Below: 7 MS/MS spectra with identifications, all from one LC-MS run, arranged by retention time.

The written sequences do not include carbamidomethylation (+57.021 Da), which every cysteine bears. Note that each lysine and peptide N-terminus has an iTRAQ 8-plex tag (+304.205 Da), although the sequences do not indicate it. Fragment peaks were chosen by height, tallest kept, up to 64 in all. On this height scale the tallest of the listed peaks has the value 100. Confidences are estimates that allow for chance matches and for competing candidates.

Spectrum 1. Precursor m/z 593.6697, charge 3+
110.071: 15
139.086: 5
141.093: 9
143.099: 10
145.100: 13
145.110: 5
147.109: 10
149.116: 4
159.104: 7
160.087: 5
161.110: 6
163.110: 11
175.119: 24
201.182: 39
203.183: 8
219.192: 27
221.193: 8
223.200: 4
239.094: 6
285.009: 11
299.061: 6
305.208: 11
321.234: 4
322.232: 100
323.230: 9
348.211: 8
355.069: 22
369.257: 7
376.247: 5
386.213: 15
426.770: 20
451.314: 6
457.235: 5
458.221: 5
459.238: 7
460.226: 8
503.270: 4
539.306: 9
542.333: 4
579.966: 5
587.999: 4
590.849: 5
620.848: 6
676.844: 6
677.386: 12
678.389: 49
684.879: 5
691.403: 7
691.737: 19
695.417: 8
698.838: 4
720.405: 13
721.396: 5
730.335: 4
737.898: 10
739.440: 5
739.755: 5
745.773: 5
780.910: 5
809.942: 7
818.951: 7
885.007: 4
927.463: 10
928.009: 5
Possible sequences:
#1 KDSSVDQVHR [fairly confident, 90%]
Explained intensity: 15%
Protein's organism: Penaeus vannamei
Order not shown by the fragments: S3-D6, V8-H9
Ion assignments:
110.071: 15 <immonium H>
139.086: 5 <none>
141.093: 9 <none>
143.099: 10 <none>
145.100: 13 <none>
145.110: 5 <none>
147.109: 10 <none>
149.116: 4 <none>
159.104: 7 <none>
160.087: 5 <none>
161.110: 6 <none>
163.110: 11 <none>
175.119: 24 <y1>
201.182: 39 <none>
203.183: 8 <none>
219.192: 27 <none>
221.193: 8 <none>
223.200: 4 <none>
239.094: 6 <none>
285.009: 11 <none>
299.061: 6 <none>
305.208: 11 <none>
321.234: 4 <none>
322.232: 100 <none>
323.230: 9 <none>
348.211: 8 <none>
355.069: 22 <none>
369.257: 7 <b1++>
376.247: 5 <none>
386.213: 15 <none>
426.770: 20 <b2++>
451.314: 6 <none>
457.235: 5 <none>
458.221: 5 <none>
459.238: 7 <none>
460.226: 8 <none>
503.270: 4 <none>
539.306: 9 <y4>
542.333: 4 <none>
579.966: 5 <none>
587.999: 4 <parent-NH3+++>
590.849: 5 <none>
620.848: 6 <b6++>
676.844: 6 <none>
677.386: 12 <none>
678.389: 49 <none>
684.879: 5 <b7++>
691.403: 7 <none>
691.737: 19 <none>
695.417: 8 <none>
698.838: 4 <none>
720.405: 13 <none>
721.396: 5 <none>
730.335: 4 <none>
737.898: 10 <none>
739.440: 5 <none>
739.755: 5 <none>
745.773: 5 <none>
780.910: 5 <none>
809.942: 7 <none>
818.951: 7 <none>
885.007: 4 <none>
927.463: 10 <y8>
928.009: 5 <none>

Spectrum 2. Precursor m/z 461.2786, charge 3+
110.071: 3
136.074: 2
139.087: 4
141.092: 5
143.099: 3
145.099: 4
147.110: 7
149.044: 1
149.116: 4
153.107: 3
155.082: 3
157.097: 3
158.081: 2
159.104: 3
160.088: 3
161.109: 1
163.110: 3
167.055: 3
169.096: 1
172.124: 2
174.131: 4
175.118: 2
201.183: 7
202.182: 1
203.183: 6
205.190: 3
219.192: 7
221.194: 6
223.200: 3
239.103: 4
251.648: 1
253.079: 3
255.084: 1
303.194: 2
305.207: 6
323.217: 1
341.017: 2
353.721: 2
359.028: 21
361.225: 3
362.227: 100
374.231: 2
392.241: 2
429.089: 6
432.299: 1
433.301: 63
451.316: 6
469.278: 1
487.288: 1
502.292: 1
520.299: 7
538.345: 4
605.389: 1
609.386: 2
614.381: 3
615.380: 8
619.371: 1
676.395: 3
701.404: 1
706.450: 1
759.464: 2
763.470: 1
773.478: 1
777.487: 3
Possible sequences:
#1 SQVGPASK [fairly confident, 90%]
Explained intensity: 9%
Protein's organism: Penaeus vannamei
Order not shown by the fragments: none
Ion assignments:
110.071: 3 <none>
136.074: 2 <none>
139.087: 4 <none>
141.092: 5 <none>
143.099: 3 <none>
145.099: 4 <none>
147.110: 7 <none>
149.044: 1 <none>
149.116: 4 <none>
153.107: 3 <none>
155.082: 3 <none>
157.097: 3 <none>
158.081: 2 <none>
159.104: 3 <none>
160.088: 3 <none>
161.109: 1 <none>
163.110: 3 <none>
167.055: 3 <none>
169.096: 1 <none>
172.124: 2 <none>
174.131: 4 <none>
175.118: 2 <none>
201.183: 7 <none>
202.182: 1 <none>
203.183: 6 <none>
205.190: 3 <none>
219.192: 7 <none>
221.194: 6 <none>
223.200: 3 <none>
239.103: 4 <none>
251.648: 1 <none>
253.079: 3 <none>
255.084: 1 <none>
303.194: 2 <none>
305.207: 6 <none>
323.217: 1 <none>
341.017: 2 <none>
353.721: 2 <y4++>
359.028: 21 <none>
361.225: 3 <none>
362.227: 100 <none>
374.231: 2 <none>
392.241: 2 <b1>
429.089: 6 <none>
432.299: 1 <none>
433.301: 63 <none>
451.316: 6 <y1>
469.278: 1 <none>
487.288: 1 <y7-NH3++>
502.292: 1 <b2-H2O>
520.299: 7 <b2>
538.345: 4 <y2>
605.389: 1 <none>
609.386: 2 <y3>
614.381: 3 <none>
615.380: 8 <none>
619.371: 1 <b3>
676.395: 3 <b4>
701.404: 1 <none>
706.450: 1 <y4>
759.464: 2 <none>
763.470: 1 <y5>
773.478: 1 <none>
777.487: 3 <none>

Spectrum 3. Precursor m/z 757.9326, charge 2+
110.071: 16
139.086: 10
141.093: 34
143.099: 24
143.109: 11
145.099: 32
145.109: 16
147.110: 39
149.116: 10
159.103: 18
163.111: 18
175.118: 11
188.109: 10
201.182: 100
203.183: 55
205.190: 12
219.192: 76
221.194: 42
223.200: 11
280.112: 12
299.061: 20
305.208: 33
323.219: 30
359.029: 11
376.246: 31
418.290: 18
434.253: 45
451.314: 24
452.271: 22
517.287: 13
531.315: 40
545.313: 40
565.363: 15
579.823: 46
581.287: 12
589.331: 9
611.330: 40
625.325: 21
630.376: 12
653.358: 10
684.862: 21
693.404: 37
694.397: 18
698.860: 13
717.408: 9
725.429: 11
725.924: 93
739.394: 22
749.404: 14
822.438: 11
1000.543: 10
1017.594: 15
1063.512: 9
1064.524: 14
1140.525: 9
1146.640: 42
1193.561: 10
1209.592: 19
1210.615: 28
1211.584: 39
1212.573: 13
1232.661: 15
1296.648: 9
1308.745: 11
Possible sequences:
#1 EM(+15.99)LQQNK [fairly confident, 90%]
Explained intensity: 20%
Order not shown by the fragments: L3-Q4
Ion assignments:
110.071: 16 <none>
139.086: 10 <none>
141.093: 34 <none>
143.099: 24 <none>
143.109: 11 <none>
145.099: 32 <none>
145.109: 16 <none>
147.110: 39 <none>
149.116: 10 <none>
159.103: 18 <none>
163.111: 18 <none>
175.118: 11 <none>
188.109: 10 <none>
201.182: 100 <none>
203.183: 55 <none>
205.190: 12 <none>
219.192: 76 <none>
221.194: 42 <none>
223.200: 11 <none>
280.112: 12 <none>
299.061: 20 <none>
305.208: 33 <none>
323.219: 30 <none>
359.029: 11 <none>
376.246: 31 <none>
418.290: 18 <none>
434.253: 45 <b1>
451.314: 24 <y1>
452.271: 22 <none>
517.287: 13 <b2-CH4SO>
531.315: 40 <none>
545.313: 40 <none>
565.363: 15 <y2>
579.823: 46 <none>
581.287: 12 <b2>
589.331: 9 <none>
611.330: 40 <none>
625.325: 21 <none>
630.376: 12 <b3-CH4SO>
653.358: 10 <none>
684.862: 21 <none>
693.404: 37 <y3>
694.397: 18 <none>
698.860: 13 <none>
717.408: 9 <none>
725.429: 11 <none>
725.924: 93 <parent-CH4SO++>
739.394: 22 <none>
749.404: 14 <parent-NH3++>
822.438: 11 <b4>
1000.543: 10 <none>
1017.594: 15 <y6-CH4SO>
1063.512: 9 <none>
1064.524: 14 <b6>
1140.525: 9 <none>
1146.640: 42 <none>
1193.561: 10 <none>
1209.592: 19 <none>
1210.615: 28 <none>
1211.584: 39 <none>
1212.573: 13 <none>
1232.661: 15 <none>
1296.648: 9 <none>
1308.745: 11 <none>

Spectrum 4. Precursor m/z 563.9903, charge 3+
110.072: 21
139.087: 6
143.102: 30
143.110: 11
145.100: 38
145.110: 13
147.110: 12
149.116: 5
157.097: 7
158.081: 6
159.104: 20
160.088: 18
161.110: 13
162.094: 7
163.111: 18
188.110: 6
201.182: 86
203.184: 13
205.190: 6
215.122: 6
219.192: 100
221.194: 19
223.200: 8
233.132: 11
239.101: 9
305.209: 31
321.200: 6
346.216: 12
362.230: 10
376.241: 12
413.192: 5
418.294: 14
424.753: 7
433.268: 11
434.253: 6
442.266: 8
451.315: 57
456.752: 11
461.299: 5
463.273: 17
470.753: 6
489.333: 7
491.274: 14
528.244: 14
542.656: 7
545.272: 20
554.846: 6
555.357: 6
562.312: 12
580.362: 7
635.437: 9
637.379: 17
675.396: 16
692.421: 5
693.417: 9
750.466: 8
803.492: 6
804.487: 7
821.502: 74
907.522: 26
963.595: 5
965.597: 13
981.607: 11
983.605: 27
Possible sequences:
#1 HLM(+15.99)THLGEK [fairly confident, 90%]
Explained intensity: 13%
Protein's organism: Penaeus vannamei
Order not shown by the fragments: M3-H5
Ion assignments:
110.072: 21 <immonium H>
139.087: 6 <none>
143.102: 30 <none>
143.110: 11 <none>
145.100: 38 <none>
145.110: 13 <none>
147.110: 12 <none>
149.116: 5 <none>
157.097: 7 <none>
158.081: 6 <none>
159.104: 20 <none>
160.088: 18 <none>
161.110: 13 <none>
162.094: 7 <none>
163.111: 18 <none>
188.110: 6 <none>
201.182: 86 <none>
203.184: 13 <none>
205.190: 6 <none>
215.122: 6 <none>
219.192: 100 <none>
221.194: 19 <none>
223.200: 8 <none>
233.132: 11 <none>
239.101: 9 <none>
305.209: 31 <none>
321.200: 6 <none>
346.216: 12 <none>
362.230: 10 <none>
376.241: 12 <none>
413.192: 5 <none>
418.294: 14 <none>
424.753: 7 <none>
433.268: 11 <none>
434.253: 6 <none>
442.266: 8 <b1>
451.315: 57 <y1>
456.752: 11 <none>
461.299: 5 <none>
463.273: 17 <none>
470.753: 6 <b5++>
489.333: 7 <none>
491.274: 14 <none>
528.244: 14 <none>
542.656: 7 <parent-CH4SO+++>
545.272: 20 <none>
554.846: 6 <none>
555.357: 6 <b2>
562.312: 12 <none>
580.362: 7 <y2>
635.437: 9 <none>
637.379: 17 <y3>
675.396: 16 <none>
692.421: 5 <none>
693.417: 9 <none>
750.466: 8 <y4>
803.492: 6 <none>
804.487: 7 <none>
821.502: 74 <none>
907.522: 26 <none>
963.595: 5 <none>
965.597: 13 <none>
981.607: 11 <none>
983.605: 27 <none>

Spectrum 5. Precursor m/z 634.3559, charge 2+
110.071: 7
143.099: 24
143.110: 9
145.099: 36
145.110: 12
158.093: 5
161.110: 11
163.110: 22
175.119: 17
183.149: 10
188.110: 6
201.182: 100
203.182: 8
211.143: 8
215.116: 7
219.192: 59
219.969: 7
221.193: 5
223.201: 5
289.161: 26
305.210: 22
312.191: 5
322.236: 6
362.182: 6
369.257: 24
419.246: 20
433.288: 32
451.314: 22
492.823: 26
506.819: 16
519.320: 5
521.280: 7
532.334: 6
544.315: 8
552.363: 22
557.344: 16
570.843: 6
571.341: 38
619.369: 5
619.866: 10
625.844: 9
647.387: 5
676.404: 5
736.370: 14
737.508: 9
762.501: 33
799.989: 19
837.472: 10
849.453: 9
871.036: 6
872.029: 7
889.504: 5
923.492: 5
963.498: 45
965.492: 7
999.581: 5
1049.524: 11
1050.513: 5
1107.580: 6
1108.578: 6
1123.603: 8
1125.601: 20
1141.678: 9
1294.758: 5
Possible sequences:
#1 NISQAAFGR [fairly confident, 90%]
Explained intensity: 12%
Protein's organism: Penaeus vannamei
Order not shown by the fragments: F7-G8
Ion assignments:
110.071: 7 <none>
143.099: 24 <none>
143.110: 9 <none>
145.099: 36 <none>
145.110: 12 <none>
158.093: 5 <y1-NH3>
161.110: 11 <none>
163.110: 22 <none>
175.119: 17 <y1>
183.149: 10 <none>
188.110: 6 <none>
201.182: 100 <none>
203.182: 8 <none>
211.143: 8 <none>
215.116: 7 <y2-NH3>
219.192: 59 <none>
219.969: 7 <none>
221.193: 5 <none>
223.201: 5 <none>
289.161: 26 <none>
305.210: 22 <tag ion>
312.191: 5 <none>
322.236: 6 <none>
362.182: 6 <y3-NH3>
369.257: 24 <none>
419.246: 20 <none>
433.288: 32 <none>
451.314: 22 <none>
492.823: 26 <none>
506.819: 16 <none>
519.320: 5 <none>
521.280: 7 <y5>
532.334: 6 <b2>
544.315: 8 <none>
552.363: 22 <none>
557.344: 16 <none>
570.843: 6 <none>
571.341: 38 <none>
619.369: 5 <b3>
619.866: 10 <none>
625.844: 9 <parent-NH3++>
647.387: 5 <none>
676.404: 5 <none>
736.370: 14 <y7>
737.508: 9 <none>
762.501: 33 <none>
799.989: 19 <none>
837.472: 10 <none>
849.453: 9 <y8>
871.036: 6 <none>
872.029: 7 <none>
889.504: 5 <b6>
923.492: 5 <none>
963.498: 45 <none>
965.492: 7 <none>
999.581: 5 <none>
1049.524: 11 <none>
1050.513: 5 <none>
1107.580: 6 <none>
1108.578: 6 <none>
1123.603: 8 <none>
1125.601: 20 <none>
1141.678: 9 <none>
1294.758: 5 <none>

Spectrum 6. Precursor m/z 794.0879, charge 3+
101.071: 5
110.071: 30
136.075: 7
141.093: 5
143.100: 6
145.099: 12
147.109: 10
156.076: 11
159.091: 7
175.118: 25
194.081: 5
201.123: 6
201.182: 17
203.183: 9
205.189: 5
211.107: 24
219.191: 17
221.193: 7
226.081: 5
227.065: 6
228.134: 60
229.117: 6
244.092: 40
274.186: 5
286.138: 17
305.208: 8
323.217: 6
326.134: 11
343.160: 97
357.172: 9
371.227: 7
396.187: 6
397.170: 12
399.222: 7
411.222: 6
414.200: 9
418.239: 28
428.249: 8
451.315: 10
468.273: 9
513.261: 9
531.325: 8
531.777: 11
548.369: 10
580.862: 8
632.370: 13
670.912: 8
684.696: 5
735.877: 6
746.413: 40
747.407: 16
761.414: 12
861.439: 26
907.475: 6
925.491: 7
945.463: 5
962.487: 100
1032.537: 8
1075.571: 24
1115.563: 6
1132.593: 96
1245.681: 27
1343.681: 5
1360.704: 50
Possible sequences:
#1 YVEGATHWVQQDNPK [fairly confident, 90%]
Explained intensity: 9%
Protein's organism: Penaeus vannamei
Order not shown by the fragments: V2-T6, W8-N13
Ion assignments:
101.071: 5 <immonium Q>
110.071: 30 <immonium H>
136.075: 7 <immonium Y>
141.093: 5 <none>
143.100: 6 <none>
145.099: 12 <none>
147.109: 10 <none>
156.076: 11 <none>
159.091: 7 <immonium W>
175.118: 25 <none>
194.081: 5 <none>
201.123: 6 <none>
201.182: 17 <none>
203.183: 9 <none>
205.189: 5 <none>
211.107: 24 <none>
219.191: 17 <none>
221.193: 7 <none>
226.081: 5 <none>
227.065: 6 <none>
228.134: 60 <none>
229.117: 6 <none>
244.092: 40 <none>
274.186: 5 <none>
286.138: 17 <none>
305.208: 8 <none>
323.217: 6 <none>
326.134: 11 <none>
343.160: 97 <none>
357.172: 9 <none>
371.227: 7 <none>
396.187: 6 <none>
397.170: 12 <none>
399.222: 7 <none>
411.222: 6 <none>
414.200: 9 <none>
418.239: 28 <none>
428.249: 8 <none>
451.315: 10 <y1>
468.273: 9 <b1>
513.261: 9 <none>
531.325: 8 <none>
531.777: 11 <b7++>
548.369: 10 <y2>
580.862: 8 <none>
632.370: 13 <none>
670.912: 8 <none>
684.696: 5 <none>
735.877: 6 <none>
746.413: 40 <none>
747.407: 16 <none>
761.414: 12 <none>
861.439: 26 <none>
907.475: 6 <none>
925.491: 7 <b6>
945.463: 5 <none>
962.487: 100 <none>
1032.537: 8 <none>
1075.571: 24 <none>
1115.563: 6 <none>
1132.593: 96 <none>
1245.681: 27 <none>
1343.681: 5 <none>
1360.704: 50 <none>

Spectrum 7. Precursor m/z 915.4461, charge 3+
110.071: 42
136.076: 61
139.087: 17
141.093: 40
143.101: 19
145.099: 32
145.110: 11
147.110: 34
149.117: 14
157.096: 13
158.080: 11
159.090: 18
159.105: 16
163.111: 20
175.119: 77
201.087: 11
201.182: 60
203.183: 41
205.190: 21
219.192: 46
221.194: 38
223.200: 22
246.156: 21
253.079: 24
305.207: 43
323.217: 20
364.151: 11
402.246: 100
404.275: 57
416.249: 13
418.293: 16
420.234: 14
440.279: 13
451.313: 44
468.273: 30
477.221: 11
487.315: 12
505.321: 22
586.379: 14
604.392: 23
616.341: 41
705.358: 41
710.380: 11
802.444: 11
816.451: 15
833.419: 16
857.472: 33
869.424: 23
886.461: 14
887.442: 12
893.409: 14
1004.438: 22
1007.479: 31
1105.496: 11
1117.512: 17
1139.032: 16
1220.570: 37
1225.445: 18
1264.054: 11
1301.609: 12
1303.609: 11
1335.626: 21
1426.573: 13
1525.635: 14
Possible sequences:
#1 YGGQFPSRPDNVDFEDVDGVAR [fairly confident, 90%]
Explained intensity: 30%
Order not shown by the fragments: G2-Q4, F5-D10, N11-D13, F14-D16, V17-D18, G19-V20
Ion assignments:
110.071: 42 <none>
136.076: 61 <immonium Y>
139.087: 17 <none>
141.093: 40 <none>
143.101: 19 <none>
145.099: 32 <none>
145.110: 11 <none>
147.110: 34 <none>
149.117: 14 <none>
157.096: 13 <none>
158.080: 11 <none>
159.090: 18 <none>
159.105: 16 <none>
163.111: 20 <none>
175.119: 77 <y1>
201.087: 11 <none>
201.182: 60 <none>
203.183: 41 <none>
205.190: 21 <none>
219.192: 46 <none>
221.194: 38 <none>
223.200: 22 <none>
246.156: 21 <y2>
253.079: 24 <none>
305.207: 43 <none>
323.217: 20 <none>
364.151: 11 <none>
402.246: 100 <y4>
404.275: 57 <none>
416.249: 13 <none>
418.293: 16 <none>
420.234: 14 <none>
440.279: 13 <a1>
451.313: 44 <none>
468.273: 30 <b1>
477.221: 11 <none>
487.315: 12 <none>
505.321: 22 <none>
586.379: 14 <none>
604.392: 23 <none>
616.341: 41 <y6>
705.358: 41 <b10++>
710.380: 11 <b4>
802.444: 11 <none>
816.451: 15 <none>
833.419: 16 <none>
857.472: 33 <none>
869.424: 23 <b13++>
886.461: 14 <none>
887.442: 12 <none>
893.409: 14 <none>
1004.438: 22 <none>
1007.479: 31 <y9>
1105.496: 11 <none>
1117.512: 17 <none>
1139.032: 16 <y21++>
1220.570: 37 <none>
1225.445: 18 <none>
1264.054: 11 <none>
1301.609: 12 <none>
1303.609: 11 <none>
1335.626: 21 <y12>
1426.573: 13 <none>
1525.635: 14 <none>

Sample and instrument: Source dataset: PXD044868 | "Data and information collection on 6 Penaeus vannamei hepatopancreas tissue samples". The sample derives from Penaeus vannamei. Digest: trypsin. MS/MS acquired on Q Exactive HF.